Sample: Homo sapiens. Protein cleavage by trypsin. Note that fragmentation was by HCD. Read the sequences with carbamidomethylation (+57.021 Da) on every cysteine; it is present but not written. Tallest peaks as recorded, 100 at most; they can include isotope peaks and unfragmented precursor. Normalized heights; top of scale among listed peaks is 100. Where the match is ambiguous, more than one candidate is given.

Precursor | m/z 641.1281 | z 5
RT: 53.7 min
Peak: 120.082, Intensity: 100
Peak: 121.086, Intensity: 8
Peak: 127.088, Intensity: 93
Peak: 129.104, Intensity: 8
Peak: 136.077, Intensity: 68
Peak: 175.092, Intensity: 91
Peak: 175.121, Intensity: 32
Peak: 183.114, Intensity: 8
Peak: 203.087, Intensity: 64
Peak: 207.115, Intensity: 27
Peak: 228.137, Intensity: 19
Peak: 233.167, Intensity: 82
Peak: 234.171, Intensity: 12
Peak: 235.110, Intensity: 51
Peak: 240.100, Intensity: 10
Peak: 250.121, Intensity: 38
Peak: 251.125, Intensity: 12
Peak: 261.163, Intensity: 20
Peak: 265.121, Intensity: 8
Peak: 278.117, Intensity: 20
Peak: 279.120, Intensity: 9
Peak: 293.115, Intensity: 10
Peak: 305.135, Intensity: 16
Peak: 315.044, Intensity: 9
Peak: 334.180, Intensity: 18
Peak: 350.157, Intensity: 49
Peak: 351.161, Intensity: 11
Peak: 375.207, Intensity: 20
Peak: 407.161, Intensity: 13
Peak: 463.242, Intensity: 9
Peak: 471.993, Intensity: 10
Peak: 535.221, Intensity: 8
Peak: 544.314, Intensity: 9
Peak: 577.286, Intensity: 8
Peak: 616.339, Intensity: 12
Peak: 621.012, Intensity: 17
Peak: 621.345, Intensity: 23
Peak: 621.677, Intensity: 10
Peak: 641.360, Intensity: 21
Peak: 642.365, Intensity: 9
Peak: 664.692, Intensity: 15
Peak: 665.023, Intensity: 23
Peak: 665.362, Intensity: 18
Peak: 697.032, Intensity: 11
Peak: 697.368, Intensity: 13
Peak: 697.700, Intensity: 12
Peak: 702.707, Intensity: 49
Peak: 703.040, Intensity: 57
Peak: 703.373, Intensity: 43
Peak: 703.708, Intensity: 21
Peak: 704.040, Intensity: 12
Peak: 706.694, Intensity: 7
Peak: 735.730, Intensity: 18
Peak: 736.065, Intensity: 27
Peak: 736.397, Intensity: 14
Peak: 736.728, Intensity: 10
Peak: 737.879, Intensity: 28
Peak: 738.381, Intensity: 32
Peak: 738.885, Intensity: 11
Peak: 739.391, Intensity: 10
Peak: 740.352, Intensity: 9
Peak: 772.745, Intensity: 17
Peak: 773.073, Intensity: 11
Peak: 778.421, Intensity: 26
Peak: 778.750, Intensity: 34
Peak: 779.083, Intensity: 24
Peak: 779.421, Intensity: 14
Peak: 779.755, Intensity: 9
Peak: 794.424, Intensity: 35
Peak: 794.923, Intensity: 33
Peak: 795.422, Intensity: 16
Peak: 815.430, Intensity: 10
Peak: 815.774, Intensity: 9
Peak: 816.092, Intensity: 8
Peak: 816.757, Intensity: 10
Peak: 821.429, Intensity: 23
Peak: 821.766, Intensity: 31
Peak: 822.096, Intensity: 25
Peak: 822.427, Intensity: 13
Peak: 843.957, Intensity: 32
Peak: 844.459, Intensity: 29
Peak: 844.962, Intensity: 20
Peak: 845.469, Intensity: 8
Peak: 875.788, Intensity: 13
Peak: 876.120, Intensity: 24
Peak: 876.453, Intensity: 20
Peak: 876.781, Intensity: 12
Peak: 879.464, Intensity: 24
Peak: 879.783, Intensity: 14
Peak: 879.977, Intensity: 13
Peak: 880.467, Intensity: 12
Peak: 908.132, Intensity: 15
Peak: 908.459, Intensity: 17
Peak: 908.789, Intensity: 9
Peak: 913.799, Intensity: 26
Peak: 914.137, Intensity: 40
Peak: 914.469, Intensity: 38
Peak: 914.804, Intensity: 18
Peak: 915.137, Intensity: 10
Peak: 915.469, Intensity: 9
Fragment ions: {"175.121": "y1 +R", "544.314": "y8(2+)", "621.012": "y15(3+)", "664.692": "y16(3+) +M", "702.707": "y17(3+) +N", "735.730": "y18(3+) +V", "778.421": "y19(3+) +Q", "821.429": "y20(3+) +E", "875.788": "y21(3+) +Y", "913.799": "y22(3+) +N", "203.087": "b2 +AM", "350.157": "b3 +F", "463.242": "b4 +I", "577.286": "b5 +N", "740.352": "b6 +Y", "175.092": "a2", "375.207": "int FIN", "407.161": "int NYE", "535.221": "int NYEQ", "120.082": "imm. F", "136.077": "imm. Y", "121.086": "imm. F 13C", "351.161": "b3 13C", "621.345": "y15(3+) 13C", "621.677": "y15(3+) 13C2", "665.023": "y16(3+) 13C", "665.362": "y16(3+) 13C2", "703.040": "y17(3+) 13C", "703.373": "y17(3+) 13C2", "703.708": "y17(3+) 13C3", "736.065": "y18(3+) 13C", "736.397": "y18(3+) 13C2", "736.728": "y18(3+) 13C3", "778.750": "y19(3+) 13C", "779.083": "y19(3+) 13C2", "779.421": "y19(3+) 13C3", "821.766": "y20(3+) 13C", "822.096": "y20(3+) 13C2", "822.427": "y20(3+) 13C3", "876.120": "y21(3+) 13C", "876.453": "y21(3+) 13C2", "876.781": "y21(3+) 13C3", "914.137": "y22(3+) 13C", "914.469": "y22(3+) 13C2", "914.804": "y22(3+) 13C3"}
Likeliest peptide: AMFINYEQVNMGDRFGQIMIENLRRR, 99%
PTMs: none
Elemental formula: C138H221N43O39S3
Calculated monoisotopic mass: 3200.5794 Da
Error: +7.7 ppm
Share of listed intensity explained: 54%
Bond coverage: 12 of 25
Protein match: Leucine carboxyl methyltransferase 1 (LCMT1, Q9UIC8)
Location: 223-248
Precursor neutral mass: 3200.604 Da